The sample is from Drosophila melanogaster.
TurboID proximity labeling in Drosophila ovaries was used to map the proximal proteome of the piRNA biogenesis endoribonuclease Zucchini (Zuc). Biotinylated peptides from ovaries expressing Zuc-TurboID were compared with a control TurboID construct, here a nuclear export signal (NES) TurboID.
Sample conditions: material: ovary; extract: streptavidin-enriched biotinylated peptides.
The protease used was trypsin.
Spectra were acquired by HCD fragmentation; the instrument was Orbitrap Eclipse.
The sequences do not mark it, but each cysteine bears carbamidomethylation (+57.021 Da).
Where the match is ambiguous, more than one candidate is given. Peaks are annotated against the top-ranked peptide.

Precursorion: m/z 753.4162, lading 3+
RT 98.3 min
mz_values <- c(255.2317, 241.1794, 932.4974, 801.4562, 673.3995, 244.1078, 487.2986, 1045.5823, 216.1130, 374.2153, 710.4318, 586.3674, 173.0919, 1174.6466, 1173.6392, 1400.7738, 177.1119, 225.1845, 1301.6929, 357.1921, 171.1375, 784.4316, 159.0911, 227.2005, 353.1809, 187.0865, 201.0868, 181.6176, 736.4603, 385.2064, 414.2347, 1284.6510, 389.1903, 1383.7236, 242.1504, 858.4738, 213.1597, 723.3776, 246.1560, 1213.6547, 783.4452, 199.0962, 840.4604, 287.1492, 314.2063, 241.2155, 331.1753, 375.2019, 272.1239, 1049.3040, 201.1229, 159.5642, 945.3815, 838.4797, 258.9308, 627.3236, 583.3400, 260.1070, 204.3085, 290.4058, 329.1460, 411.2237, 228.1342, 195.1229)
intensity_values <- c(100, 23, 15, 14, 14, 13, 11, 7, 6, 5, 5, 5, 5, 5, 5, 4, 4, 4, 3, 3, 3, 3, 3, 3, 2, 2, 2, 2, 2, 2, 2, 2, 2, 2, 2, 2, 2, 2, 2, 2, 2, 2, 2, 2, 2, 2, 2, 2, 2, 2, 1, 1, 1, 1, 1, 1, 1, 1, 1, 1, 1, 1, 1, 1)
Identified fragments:
ion	m/z
y2 +AR	246.1560
y3 +Q	374.2153
y4 +I	487.2986
y5 +V	586.3674
y6 +S	673.3995
y7 +Q	801.4562
y8 +M	932.4974
y9 +L	1045.5823
y10 +Q	1173.6392
y11 +Q	1301.6929
y12 +V	1400.7738
b2 +GW	244.1078
b3 +L	357.1921
b8	858.4738
b11 +VQQ	1213.6547
y7-H2O	783.4452
y7-NH3	784.4316
b8-H2O	840.4604
a2	216.1130
int(TLV)	314.2063
imm(W)	159.0911
y10 iso1	1174.6466
Peptide candidates: {"GWLSTTLVVQQLMQSVIQAR": "99%"}
Elemental formula: C100H168N28O29S
Calculated mass: 2257.2253 Da
Backbone bonds with an ion: 13 of 19
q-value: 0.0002
Protein: Obelus (obe, Q9VF56)
Organism: Drosophila melanogaster
Neutral mass: 2257.227 Da